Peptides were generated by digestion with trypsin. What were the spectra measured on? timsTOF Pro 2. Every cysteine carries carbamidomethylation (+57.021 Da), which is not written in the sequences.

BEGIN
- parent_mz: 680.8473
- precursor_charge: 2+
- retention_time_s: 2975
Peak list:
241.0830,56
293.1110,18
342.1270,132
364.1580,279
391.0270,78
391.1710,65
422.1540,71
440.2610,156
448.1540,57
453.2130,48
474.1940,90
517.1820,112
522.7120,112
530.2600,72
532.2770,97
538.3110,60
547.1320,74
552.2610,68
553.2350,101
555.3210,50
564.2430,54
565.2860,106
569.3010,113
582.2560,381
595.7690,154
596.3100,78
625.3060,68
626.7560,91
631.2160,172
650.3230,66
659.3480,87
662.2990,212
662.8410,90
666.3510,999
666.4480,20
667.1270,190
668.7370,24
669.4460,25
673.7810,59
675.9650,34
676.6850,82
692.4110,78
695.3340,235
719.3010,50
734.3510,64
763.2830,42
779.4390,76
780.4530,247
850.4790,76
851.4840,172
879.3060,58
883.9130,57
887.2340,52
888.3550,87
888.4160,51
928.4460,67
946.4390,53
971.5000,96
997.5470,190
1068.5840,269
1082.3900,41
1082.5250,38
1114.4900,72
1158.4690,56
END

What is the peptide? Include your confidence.
#1 YEAFALPEPAPR (firm)

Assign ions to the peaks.
293.1110 -> b2 | 440.2610 -> y4 | 564.2430 -> b5-H2O | 569.3010 -> y5 | 582.2560 -> b5 | 666.3510 -> y6 | 695.3340 -> b6 | 779.4390 -> y7 | 850.4790 -> y8 | 997.5470 -> y9 | 1068.5840 -> y10

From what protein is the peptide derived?
Pinin/SDK/MemA protein domain-containing protein (At1g15200, A0A654E9Y9), residues 138 to 149 (not unique: other genes encoding it, 3).

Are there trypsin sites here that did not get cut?
Count: 0.